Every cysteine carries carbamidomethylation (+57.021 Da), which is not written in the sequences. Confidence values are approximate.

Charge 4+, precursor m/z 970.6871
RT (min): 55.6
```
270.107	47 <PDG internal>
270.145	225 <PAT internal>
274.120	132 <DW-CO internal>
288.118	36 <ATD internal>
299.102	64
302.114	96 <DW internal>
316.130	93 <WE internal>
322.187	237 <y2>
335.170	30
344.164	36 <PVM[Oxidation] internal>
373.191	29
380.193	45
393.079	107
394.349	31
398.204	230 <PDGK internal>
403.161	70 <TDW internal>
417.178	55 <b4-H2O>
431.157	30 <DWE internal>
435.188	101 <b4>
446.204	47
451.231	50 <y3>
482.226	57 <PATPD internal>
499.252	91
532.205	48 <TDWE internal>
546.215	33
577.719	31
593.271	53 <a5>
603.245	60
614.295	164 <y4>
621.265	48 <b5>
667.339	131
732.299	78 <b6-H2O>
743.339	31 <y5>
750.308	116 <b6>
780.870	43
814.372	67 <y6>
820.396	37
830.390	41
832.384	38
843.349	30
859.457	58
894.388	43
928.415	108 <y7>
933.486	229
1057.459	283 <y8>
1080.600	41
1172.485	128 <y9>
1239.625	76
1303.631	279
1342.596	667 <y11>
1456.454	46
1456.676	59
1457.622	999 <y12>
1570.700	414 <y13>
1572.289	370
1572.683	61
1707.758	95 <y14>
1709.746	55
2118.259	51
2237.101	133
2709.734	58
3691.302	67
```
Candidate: FATDWEPATPDGKPVM[Oxidation]NNNAHIDGLDENAEYEFR (strong)
Chemical formula: C169H243N45O59S
Precursor error: +1.9 ppm
Share of listed intensity explained: 66%
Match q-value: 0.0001
Order not shown by the fragments: F1-D4, P7-A20, G24-L25, F33-R34

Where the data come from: Taxonomy: Schistosoma mansoni. Recorded for this sample: material: esophageal fragment; time: adult, 45 days after mouse infection. Proteins were subjected to digestion with trypsin.